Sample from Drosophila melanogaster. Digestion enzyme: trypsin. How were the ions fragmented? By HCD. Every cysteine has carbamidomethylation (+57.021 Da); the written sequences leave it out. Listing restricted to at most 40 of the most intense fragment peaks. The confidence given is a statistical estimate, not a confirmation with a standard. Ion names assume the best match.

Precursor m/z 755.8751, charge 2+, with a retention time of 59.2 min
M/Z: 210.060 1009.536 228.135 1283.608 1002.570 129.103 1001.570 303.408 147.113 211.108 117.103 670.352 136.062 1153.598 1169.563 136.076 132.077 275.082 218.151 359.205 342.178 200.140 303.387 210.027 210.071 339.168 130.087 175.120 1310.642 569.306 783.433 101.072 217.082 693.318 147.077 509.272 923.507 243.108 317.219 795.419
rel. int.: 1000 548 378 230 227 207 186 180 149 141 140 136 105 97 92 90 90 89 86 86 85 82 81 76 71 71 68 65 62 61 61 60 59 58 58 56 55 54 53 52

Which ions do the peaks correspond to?
y1+ +K = 147.113, y2+ +A = 218.151, y3+ +V = 317.219, y5+ +HD = 569.306, y6+ +T = 670.352, y7+ +L = 783.433, y9+ +PE = 1009.536, y10+ +C = 1169.563, y11+ +N = 1283.608, b2+ +VQ = 228.135, b3+ +N = 342.178, y1-H2O+ = 129.103, y1-NH3+ = 130.087, b2-NH3+ = 211.108, a2+ = 200.140, internal PELTHD = 693.318, imm Q = 101.072

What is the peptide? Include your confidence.
1) VQNCPELTHDVAK - 0.99